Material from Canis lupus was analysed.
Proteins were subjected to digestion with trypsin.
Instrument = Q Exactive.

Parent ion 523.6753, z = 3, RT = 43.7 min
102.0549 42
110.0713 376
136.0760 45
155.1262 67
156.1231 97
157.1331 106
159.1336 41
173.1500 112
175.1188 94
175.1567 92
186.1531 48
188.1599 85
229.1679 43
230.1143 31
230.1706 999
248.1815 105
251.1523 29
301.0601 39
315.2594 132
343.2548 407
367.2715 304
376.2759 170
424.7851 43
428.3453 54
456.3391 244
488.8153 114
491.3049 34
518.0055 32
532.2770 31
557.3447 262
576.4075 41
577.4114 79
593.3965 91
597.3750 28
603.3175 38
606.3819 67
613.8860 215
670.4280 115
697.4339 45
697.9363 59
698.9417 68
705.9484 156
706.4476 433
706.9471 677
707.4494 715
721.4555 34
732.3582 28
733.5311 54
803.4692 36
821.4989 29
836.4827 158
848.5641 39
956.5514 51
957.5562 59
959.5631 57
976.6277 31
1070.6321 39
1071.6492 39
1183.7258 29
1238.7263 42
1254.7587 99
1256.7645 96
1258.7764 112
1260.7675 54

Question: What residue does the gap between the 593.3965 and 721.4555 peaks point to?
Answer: Measured gap 128.0590 versus residue mass 128.0586: a match to glutamine (Q).

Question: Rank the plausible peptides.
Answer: (+229.16)-LIHQDK(+229.16)K(+229.16)
Confidence in the match: 99%

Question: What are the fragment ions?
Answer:
376.2759	y1
733.5311	y2
367.2715	y2(2+)
848.5641	y3
424.7851	y3(2+)
976.6277	y4
488.8153	y4(2+)
557.3447	y5(2+)
613.8860	y6(2+)
343.2548	b1
456.3391	b2
593.3965	b3
721.4555	b4
836.4827	b5
597.3750	b6(2+)
315.2594	a1
428.3453	a2
518.0055	p-NH3(3+)
110.0713	imm H
230.1706	whole tag